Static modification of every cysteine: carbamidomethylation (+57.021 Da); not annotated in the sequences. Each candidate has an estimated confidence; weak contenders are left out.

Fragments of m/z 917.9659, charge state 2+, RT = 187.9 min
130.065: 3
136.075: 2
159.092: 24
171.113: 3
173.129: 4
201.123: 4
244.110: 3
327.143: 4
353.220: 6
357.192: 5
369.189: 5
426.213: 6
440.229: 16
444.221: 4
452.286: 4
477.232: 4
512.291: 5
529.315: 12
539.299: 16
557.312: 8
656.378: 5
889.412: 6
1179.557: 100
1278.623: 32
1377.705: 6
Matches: {"LGWTVVPDELTFADGSK": "probable, 90%"}
Modifications: none
Formula: C84H127N19O27
Error: +1.3 ppm
Intensity explained: 84%
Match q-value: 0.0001
Source protein: Aspartate aminotransferase (THAPSDRAFT_31394, B8BT02)
Precursor neutral mass: 1833.917 Da
Peak assignments: 159.092 (W immonium) | 171.113 (b2) | 173.129 (int TV-CO) | 201.123 (int TV) | 244.110 (int GW) | 357.192 (b3) | 440.229 (b4-H2O) | 477.232 (y5) | 529.315 (a5) | 539.299 (b5-H2O) | 557.312 (b5) | 656.378 (b6) | 1179.557 (y11) | 1278.623 (y12) | 1377.705 (y13)

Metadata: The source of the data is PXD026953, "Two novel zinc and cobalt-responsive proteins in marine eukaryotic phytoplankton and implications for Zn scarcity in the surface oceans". Experimental condition: organism: Thalassiosira pseudonana; strain: CCMP1335; material: whole cells; treatment: zinc added (no cobalt); time: log phase; medium: EDTA-buffered trace metal seawater medium. For digestion, trypsin was used. Instrument for these spectra: Q Exactive.